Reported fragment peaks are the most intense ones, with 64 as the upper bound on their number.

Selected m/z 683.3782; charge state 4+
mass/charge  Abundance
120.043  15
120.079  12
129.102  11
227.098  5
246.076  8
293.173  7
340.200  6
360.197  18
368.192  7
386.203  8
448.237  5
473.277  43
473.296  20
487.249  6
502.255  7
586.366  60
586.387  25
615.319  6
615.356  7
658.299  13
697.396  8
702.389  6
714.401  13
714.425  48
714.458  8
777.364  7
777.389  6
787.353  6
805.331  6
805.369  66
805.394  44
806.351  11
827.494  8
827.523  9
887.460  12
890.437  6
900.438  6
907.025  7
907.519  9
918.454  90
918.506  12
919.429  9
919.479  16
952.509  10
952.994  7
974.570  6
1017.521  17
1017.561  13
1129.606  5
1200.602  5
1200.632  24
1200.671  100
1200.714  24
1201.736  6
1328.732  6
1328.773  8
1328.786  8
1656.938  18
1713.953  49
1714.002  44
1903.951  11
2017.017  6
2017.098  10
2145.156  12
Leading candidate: KEDIDGFLVGGASLKPEFIQIINAR, probability 0.99
Modified residues: none | Formula: C124H200N32O37 | Calculated mass: 2729.4752 Da | Mass error: +3.1 ppm | Explained intensity: 59%
Ion assignments: 1200.671 is y10, 918.454 is b8, 805.369 is b7, 586.366 is y5, 1713.953 is y16, 714.425 is y6, 473.277 is y4, 360.197 is y3, 1656.938 is y15, 1017.521 is b9, 658.299 is b6, 120.079 is immonium F, 2145.156 is b20, 1903.951 is b18, 2017.098 is b19, 952.509 is b18²⁺, 907.519 is y17²⁺+i, 827.523 is y7, 1328.773 is y11, 697.396 is y6-NH3, 907.025 is y17²⁺, 974.570 is y8, 900.438 is b8-H2O, 787.353 is b7-H2O, 1129.606 is b21²⁺

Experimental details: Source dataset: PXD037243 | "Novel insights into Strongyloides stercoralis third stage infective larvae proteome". Organism: Strongyloides stercoralis. Conditions of this sample: material: infective third-stage larvae (iL3); time: 3 days agar plate culture; extract: RapiGest SF in TEAB lysate, tryptic digest. Protease used: trypsin. Acquired on TripleTOF 5600.